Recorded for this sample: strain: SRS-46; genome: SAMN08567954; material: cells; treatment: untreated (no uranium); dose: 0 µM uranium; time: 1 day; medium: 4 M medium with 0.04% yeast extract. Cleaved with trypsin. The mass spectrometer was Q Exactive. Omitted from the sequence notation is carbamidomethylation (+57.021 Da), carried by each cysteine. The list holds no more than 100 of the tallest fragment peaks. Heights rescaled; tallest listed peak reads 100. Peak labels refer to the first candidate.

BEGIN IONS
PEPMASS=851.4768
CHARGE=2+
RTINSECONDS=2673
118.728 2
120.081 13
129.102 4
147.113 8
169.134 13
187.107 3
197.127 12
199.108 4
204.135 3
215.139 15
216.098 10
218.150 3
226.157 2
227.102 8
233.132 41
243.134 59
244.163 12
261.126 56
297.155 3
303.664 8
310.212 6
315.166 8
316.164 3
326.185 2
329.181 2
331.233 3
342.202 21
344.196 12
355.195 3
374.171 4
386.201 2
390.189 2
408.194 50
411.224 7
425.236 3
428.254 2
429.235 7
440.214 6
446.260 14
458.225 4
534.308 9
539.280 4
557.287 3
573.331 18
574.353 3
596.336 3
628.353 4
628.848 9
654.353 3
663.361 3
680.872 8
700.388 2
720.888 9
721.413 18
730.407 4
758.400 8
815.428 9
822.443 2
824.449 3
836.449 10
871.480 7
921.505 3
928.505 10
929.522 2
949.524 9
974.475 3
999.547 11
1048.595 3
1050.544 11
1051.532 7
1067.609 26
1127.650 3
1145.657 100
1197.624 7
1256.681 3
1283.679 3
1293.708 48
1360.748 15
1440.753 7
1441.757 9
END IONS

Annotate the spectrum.
1145.66 [y10]; 243.13 [b2]; 342.20 [b3]; 721.41 [y6]; 573.33 [y10++]; 215.14 [a2]; 1360.75 [y12]; 446.26 [y4]; 120.08 [imm. F]; 169.13 [PV-CO internal]; 197.13 [PV internal]; 216.10 [SQ internal]; 836.45 [y7]; 949.52 [y8]; 628.85 [b11++]; 147.11 [y1]; 680.87 [y12++]; 315.17 [VSQ internal]; 429.24 [b4]; 411.22 [b4-H2O]; 310.21 [PVL internal]; 129.10 [y1-H2O]; 539.28 [b5-H2O]; 730.41 [y13++]; 628.35 [y11-H2O++]; 297.16 [VSQ-H2O internal]; 187.11 [VS internal]; 574.35 [y5]; 1127.65 [y10-H2O]; 218.15 [y2]; 1256.68 [b11]; 557.29 [b5]; 654.35 [b6]; 1048.60 [y9]; 425.24 [PVLD internal]; 331.23 [y3]; 428.25 [y4-H2O]

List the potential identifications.
LEVSQPVLDFKDIAK, probability 99%
Likely also present: M[+15.9949]IFPEPVISQAVEPK (2+), giving 244.16 [y2]; 261.13 [b2]; 408.19 [b3]; 758.40 [y7]; 1067.61 [y10]; 1293.71 [y12]